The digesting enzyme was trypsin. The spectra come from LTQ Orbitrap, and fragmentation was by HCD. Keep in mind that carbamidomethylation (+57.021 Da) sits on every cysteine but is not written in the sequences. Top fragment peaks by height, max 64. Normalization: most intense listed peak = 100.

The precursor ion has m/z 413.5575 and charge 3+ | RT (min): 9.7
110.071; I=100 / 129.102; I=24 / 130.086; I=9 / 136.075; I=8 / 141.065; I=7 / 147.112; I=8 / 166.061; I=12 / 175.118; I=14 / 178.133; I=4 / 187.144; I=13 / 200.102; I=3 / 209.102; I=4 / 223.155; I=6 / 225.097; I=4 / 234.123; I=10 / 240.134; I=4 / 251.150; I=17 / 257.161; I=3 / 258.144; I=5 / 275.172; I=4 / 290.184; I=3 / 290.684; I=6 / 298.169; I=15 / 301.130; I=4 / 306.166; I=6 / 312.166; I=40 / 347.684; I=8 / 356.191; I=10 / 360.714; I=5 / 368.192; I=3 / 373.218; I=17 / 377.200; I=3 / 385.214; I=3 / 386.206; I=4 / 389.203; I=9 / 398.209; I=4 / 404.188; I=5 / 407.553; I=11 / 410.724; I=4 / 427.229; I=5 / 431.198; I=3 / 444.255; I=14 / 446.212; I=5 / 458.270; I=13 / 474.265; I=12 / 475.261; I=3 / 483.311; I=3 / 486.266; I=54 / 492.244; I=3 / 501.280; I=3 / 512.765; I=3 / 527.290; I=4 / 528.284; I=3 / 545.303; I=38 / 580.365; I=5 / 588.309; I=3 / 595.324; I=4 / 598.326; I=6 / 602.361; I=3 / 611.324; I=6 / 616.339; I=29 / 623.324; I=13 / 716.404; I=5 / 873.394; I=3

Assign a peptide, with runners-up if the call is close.
RLSEHATAPTR (confidence 99%)

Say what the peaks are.
175.118 y1
373.218 y3
444.255 y4
545.303 y5
616.339 y6
377.200 y7²⁺
486.266 b4
623.324 b5
312.166 b5²⁺
347.684 b6²⁺
398.209 b7²⁺
356.191 y3-NH3
427.229 y4-NH3
527.290 y5-H2O
598.326 y6-H2O
389.203 b7-H2O²⁺
458.270 a4
407.553 precursor-H2O³⁺
209.102 int. HA
110.071 H immonium

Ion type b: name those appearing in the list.
b4, b5, b6 and b7.

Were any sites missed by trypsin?
1, located after R1.